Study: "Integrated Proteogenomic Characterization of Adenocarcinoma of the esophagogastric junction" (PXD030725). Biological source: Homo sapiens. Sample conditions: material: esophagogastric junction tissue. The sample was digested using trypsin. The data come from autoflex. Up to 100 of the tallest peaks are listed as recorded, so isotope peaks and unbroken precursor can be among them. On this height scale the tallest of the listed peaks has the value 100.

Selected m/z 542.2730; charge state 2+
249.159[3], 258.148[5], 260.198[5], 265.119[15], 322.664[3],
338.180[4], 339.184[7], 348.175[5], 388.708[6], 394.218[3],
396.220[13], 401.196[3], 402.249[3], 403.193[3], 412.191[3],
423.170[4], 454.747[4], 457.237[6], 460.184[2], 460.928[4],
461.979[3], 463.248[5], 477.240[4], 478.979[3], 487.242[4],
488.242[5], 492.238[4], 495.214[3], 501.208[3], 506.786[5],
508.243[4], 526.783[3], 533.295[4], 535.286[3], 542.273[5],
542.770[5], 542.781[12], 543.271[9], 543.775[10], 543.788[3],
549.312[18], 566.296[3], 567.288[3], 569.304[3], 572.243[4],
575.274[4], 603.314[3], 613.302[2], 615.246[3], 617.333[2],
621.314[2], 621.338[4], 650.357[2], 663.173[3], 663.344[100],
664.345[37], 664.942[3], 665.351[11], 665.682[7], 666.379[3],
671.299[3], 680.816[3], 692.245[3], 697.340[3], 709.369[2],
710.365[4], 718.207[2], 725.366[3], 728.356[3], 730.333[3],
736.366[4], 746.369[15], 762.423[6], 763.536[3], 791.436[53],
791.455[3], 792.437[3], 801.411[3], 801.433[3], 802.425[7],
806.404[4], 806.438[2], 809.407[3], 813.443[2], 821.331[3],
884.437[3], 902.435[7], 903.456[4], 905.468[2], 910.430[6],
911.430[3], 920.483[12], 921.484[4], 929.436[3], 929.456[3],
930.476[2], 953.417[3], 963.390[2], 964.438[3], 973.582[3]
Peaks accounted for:
265.119,a(2)
338.180,y(2)
396.220,y(6)(2+)
403.193,b(3)-18
542.273,precursor(2+)
566.296,y(4)
663.344,y(5)
664.345,y(5) iso1
665.351,y(5) iso2
728.356,b(6)-18
746.369,b(6)
791.436,y(6)
792.437,y(6) iso1
903.456,y(7)-17
920.483,y(7)
921.484,y(7) iso1
Sequence: YEKPLDYR (99%)
Chemical formula: C50H74N12O15
Calculated monoisotopic mass: 1082.5397 Da
Precursor error: -7.6 ppm
Matched intensity: 46%
Cleavages seen: 5 of 7
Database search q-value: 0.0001
Protein: E3 ubiquitin-protein ligase HECTD3 (HECTD3, Q5T447)
Protein positions: 512-519
Organism: Homo sapiens
Neutral mass: 1082.531 Da